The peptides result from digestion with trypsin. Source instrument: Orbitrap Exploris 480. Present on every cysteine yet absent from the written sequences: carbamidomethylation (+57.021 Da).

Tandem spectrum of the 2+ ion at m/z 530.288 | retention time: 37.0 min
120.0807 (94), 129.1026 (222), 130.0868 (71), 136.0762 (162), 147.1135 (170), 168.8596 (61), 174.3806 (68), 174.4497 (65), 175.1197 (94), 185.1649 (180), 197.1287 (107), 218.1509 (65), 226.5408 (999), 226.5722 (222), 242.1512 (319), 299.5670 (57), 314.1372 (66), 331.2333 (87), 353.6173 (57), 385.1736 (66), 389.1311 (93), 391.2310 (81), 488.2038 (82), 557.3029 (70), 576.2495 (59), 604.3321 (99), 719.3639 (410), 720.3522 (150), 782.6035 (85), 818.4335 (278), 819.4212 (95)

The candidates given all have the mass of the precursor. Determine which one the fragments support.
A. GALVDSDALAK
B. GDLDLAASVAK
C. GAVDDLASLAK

Pick A, GALVDSDALAK. Per candidate, the matched b and y ions number 7 for A, 2 for B and 3 for C.

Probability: 0.99
Fragment ions: 147.11: y1; 218.15: y2; 331.23: y3; 604.33: y6; 719.36: y7; 818.43: y8; 242.15: b3; 129.10: y1-H2O; 130.09: y1-NH3; 389.13: int. DSDA